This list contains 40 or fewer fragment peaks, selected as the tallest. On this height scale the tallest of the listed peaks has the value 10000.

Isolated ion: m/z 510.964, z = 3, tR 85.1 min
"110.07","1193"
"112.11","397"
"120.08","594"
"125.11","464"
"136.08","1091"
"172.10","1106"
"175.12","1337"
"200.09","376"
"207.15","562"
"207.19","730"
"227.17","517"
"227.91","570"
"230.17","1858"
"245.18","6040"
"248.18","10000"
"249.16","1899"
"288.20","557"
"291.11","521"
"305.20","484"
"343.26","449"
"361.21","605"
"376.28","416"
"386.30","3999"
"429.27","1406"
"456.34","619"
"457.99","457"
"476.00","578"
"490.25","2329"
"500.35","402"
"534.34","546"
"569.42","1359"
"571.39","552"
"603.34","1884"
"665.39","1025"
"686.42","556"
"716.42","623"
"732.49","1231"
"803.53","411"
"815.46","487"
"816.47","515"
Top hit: (tmt)-MELLEDALVLR, almost certain, 99%
Calculated monoisotopic mass: 1529.8690 Da | Bonds covered: 9 of 10 | Source protein: Synaptosomal-associated protein 47 (SNAP47, Q5SQN1) | Order taken from the database: L8-V9
Ions assigned: 490.25 b2+, 603.34 b3+, 230.17 whole tag, 175.12 y1+, 716.42 b4+, 361.21 b1+, 288.20 y2+, 686.42 y6+, 571.39 y5+, 816.47 y7+ iso1, 815.46 y7+, 500.35 y4+

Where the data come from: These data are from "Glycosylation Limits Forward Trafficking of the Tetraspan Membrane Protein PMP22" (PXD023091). Source organism: Homo sapiens. Conditions of this sample: strain: HEK293; material: cell lysate; treatment: anti-myc co-immunoprecipitation (PMP22 bait); extract: anti-myc immunoprecipitate; method: TMT 6-plex, MudPIT LC-MS/MS. The enzyme used for digestion was trypsin. Fragmented using HCD.